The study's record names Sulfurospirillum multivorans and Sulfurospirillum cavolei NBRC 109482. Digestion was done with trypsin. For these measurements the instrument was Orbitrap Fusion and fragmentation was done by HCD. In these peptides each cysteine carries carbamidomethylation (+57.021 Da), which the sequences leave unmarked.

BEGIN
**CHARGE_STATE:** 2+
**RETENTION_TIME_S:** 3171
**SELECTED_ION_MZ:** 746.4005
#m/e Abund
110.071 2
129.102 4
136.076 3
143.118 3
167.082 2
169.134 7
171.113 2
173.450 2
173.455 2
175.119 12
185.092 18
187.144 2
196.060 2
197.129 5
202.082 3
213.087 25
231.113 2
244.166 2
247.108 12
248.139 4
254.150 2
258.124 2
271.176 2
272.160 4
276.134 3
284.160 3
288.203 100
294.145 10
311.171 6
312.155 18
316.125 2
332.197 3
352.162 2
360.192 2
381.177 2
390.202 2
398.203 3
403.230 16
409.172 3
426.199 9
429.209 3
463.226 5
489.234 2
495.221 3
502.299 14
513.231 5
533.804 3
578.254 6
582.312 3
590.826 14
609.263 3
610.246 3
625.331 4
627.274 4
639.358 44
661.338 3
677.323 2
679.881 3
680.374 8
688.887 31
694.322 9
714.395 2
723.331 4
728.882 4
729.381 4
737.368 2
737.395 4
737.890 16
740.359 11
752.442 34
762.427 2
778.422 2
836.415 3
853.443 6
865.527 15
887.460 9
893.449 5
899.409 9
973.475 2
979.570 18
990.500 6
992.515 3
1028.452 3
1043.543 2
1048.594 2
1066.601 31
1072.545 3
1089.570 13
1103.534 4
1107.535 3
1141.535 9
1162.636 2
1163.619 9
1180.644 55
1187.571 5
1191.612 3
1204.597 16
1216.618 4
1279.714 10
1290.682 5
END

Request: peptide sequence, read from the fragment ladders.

Charge 2+ and m/z 746.4005 put the neutral mass of the precursor at 1490.786 Da.

Beginning at water plus a proton (19.018), read the y ions from the C-terminus:
y1 175.119: +156.101 = R
y2 288.203: +113.084 = L/I
y3 403.230: +115.027 = D
y4 502.299: +99.069 = V
y5 639.358: +137.059 = H
y6 752.442: +113.084 = L/I
y7 865.527: +113.085 = L/I
y8 979.570: +114.043 = N
y9 1066.601: +87.031 = S
y10 1180.644: +114.043 = N
y11 1279.714: +99.070 = V
Remainder from the last y ion to MH+: 212.08 = possibly D + P

b series, N-terminal residue first, counted from a proton (1.007):
b2 213.087: +212.080 = possibly D + P
b3 312.155: +99.068 = V
b4 426.199: +114.044 = N
b5 513.231: +87.032 = S
b6 627.274: +114.043 = N
b7 740.359: +113.085 = L/I
b8 853.443: +113.084 = L/I
b9 990.500: +137.057 = H
b10 1089.570: +99.070 = V
b11 1204.597: +115.027 = D
What is left from the last b ion to MH+ less water: 269.19 = possibly L/I + R

Together the steps give [212.080]VNSNLLHVDLR, with each open stretch written as its mass. Each L may be isoleucine.

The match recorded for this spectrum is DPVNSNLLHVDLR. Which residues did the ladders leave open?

The gap of 212.080 is DP, calculated 212.080.
Whole peptide: calculated 1490.784 Da, measured 1490.786.

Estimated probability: 0.99
Peak assignments: [(110.071, "imm H"), (169.134, "int. PV-CO"), (175.119, "y1"), (185.092, "a2"), (197.129, "int. PV"), (202.082, "int. NS"), (213.087, "b2"), (271.176, "y2-NH3"), (284.160, "a3"), (288.203, "y2"), (294.145, "b3-H2O"), (311.171, "int. PVN"), (312.155, "b3"), (316.125, "int. NSN"), (352.162, "int. HVD"), (398.203, "a4"), (403.230, "y3"), (409.172, "b4-NH3"), (426.199, "b4"), (429.209, "int. NSNL"), (495.221, "b5-H2O"), (502.299, "y4"), (513.231, "b5"), (533.804, "y9++"), (582.312, "y10-NH3++"), (590.826, "y10++"), (609.263, "b6-H2O"), (610.246, "b6-NH3"), (625.331, "int. PVNSNL"), (627.274, "b6"), (639.358, "y5"), (679.881, "y12-H2O++"), (680.374, "y12-NH3++"), (688.887, "y12++"), (723.331, "b7-NH3"), (737.395, "precursor-H2O++"), (737.890, "precursor-NH3++"), (740.359, "b7"), (752.442, "y6"), (836.415, "b8-NH3"), (853.443, "b8"), (865.527, "y7"), (973.475, "b9-NH3"), (979.570, "y8"), (990.500, "b9"), (1048.594, "y9-H2O"), (1066.601, "y9"), (1072.545, "b10-NH3"), (1089.570, "b10"), (1162.636, "y10-H2O"), (1163.619, "y10-NH3"), (1180.644, "y10"), (1187.571, "b11-NH3"), (1204.597, "b11"), (1279.714, "y11")]